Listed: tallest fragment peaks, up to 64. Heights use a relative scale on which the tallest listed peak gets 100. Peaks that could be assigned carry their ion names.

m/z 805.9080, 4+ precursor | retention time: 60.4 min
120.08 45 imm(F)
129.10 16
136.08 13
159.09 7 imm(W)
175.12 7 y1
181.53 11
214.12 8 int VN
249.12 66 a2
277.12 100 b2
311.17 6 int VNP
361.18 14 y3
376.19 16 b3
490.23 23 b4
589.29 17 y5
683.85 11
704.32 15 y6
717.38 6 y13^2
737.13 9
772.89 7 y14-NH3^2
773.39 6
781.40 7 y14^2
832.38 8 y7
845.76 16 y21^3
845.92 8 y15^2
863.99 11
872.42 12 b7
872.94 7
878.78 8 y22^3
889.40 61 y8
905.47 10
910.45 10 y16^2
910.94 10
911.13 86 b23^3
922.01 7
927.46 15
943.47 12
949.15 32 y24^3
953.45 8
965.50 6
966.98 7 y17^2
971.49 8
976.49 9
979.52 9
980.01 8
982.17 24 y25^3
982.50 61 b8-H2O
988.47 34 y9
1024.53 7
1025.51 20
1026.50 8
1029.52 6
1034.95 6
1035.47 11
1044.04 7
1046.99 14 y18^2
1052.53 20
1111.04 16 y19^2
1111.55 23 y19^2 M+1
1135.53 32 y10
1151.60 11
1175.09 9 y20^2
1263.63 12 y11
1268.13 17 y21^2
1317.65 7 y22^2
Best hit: FEVNPVWKKC[+57.0215]LEEQGLKFVGQDVEGER
Estimated probability: 99%
Modified residues: carbamidomethylation on C10
Molecular formula: C144H222N38O44S
Monoisotopic mass: 3219.6023 Da
Bond coverage: 23 of 26
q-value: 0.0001
Species: Homo sapiens
Stretches of unproven order: F1-E2, G15-L16, G25-E26

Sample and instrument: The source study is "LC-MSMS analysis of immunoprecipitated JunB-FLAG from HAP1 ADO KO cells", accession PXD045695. Material from Homo sapiens was analysed. Experimental condition: strain: HAP1; material: cells; genotype: ADO knockout, transfected with JUNB-FLAG plasmid; health: chronic myelogenous leukemia derived cell line; treatment: non-targeting control siRNA; dose: 25 nM siRNA; medium: IMDM; extract: JUNB-FLAG immunoprecipitation (Flag-Trap), Arg-C digest. Acquisition details: instrument Orbitrap Eclipse, fragmentation HCD.